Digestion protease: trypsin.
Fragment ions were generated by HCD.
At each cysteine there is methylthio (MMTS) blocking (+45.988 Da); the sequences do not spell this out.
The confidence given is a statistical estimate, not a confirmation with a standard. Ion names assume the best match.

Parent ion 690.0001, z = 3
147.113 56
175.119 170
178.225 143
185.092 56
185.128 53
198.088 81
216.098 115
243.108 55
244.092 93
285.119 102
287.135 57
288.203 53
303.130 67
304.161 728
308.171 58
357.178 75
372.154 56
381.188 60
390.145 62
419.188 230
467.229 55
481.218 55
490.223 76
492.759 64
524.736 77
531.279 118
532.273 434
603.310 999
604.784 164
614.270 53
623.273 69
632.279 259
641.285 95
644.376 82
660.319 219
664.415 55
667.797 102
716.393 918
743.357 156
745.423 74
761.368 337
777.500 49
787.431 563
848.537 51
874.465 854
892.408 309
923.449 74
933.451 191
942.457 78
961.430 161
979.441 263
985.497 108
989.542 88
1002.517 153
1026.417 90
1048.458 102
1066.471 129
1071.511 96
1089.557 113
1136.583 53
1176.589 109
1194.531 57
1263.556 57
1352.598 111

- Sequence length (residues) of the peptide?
  It contains 19 residues.

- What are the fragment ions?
  175.119 is y1 | 304.161 is y2 | 419.188 is y3 | 532.273 is y4 | 603.310 is y5 | 716.393 is y6 | 787.431 is y7 | 874.465 is y8 | 1002.517 is y9 | 1089.557 is y10 | 1176.589 is y11 | 531.279 is b5 | 660.319 is b6 | 761.368 is b7 | 381.188 is b7 2+ | 892.408 is b8 | 979.441 is b9 | 490.223 is b9 2+ | 1066.471 is b10 | 1194.531 is b11 | 641.285 is b12 2+ | 1352.598 is b13 | 287.135 is y2-NH3 | 985.497 is y9-NH3 | 492.759 is y9-H2O 2+ | 743.357 is b7-H2O | 961.430 is b9-H2O | 481.218 is b9-H2O 2+ | 1048.458 is b10-H2O | 524.736 is b10-H2O 2+ | 1263.556 is b12-H2O | 632.279 is b12-H2O 2+ | 667.797 is b13-H2O 2+ | 185.128 is internal-AL | 198.088 is internal-SQ-H2O | 216.098 is internal-SQ | 285.119 is internal-SSQ-H2O | 303.130 is internal-SSQ

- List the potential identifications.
  KTSDVETMSSQSALALDER [very strong]

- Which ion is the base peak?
  The ion y5 gives the peak at m/z 603.310; it corresponds to the last 5 residues (ALDER), charge 1+.